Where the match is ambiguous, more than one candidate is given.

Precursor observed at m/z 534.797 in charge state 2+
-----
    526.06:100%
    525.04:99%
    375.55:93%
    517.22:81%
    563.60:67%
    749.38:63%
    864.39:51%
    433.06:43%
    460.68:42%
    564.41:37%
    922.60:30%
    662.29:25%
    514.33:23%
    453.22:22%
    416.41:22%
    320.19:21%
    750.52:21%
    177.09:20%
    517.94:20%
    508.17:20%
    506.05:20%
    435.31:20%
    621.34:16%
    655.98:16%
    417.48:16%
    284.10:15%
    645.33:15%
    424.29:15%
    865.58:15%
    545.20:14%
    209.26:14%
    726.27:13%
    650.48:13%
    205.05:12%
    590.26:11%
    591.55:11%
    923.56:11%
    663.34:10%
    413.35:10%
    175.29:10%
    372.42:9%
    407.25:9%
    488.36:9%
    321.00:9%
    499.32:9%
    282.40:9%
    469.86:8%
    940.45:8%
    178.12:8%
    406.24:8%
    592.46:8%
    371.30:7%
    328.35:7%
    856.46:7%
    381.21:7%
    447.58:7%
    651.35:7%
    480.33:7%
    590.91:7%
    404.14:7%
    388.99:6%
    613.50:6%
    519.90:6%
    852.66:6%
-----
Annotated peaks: y_3 = 416.41 | y_4 = 563.60 | y_4^2 = 282.40 | y_5 = 662.29 | y_6 = 749.38 | y_6^2 = 375.55 | y_7 = 864.39 | y_7^2 = 433.06 | b_2 = 205.05 | b_3 = 320.19 | b_4 = 407.25 | b_8 = 922.60 | b_4-18 = 388.99 | a_2 = 177.09 | p-18^2 = 526.06 | y_5 M+1 = 663.34 | y_6 M+1 = 750.52 | y_7 M+1 = 865.58 | b_8 M+1 = 923.56
First choice: GFDSVFLRK
Certainty: 99%
Alternative assignments: none
Calculated mass: 1067.5764 Da | Bonds covered: 6 of 8 | Protein's organism: Serendipita vermifera | Precursor neutral mass: 1067.579 Da | Stretches of unproven order: G1-F2, L7-R8

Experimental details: Species: Serendipita vermifera MAFF 305830. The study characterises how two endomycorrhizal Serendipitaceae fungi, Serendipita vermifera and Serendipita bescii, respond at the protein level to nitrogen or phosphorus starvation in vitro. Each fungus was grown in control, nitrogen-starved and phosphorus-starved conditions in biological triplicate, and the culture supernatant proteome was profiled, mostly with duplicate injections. Sample conditions: method: 2D LC-MS/MS, LTQ Orbitrap. The enzyme used for digestion was trypsin. MS2 resolution: low (0.5 m/z tolerance).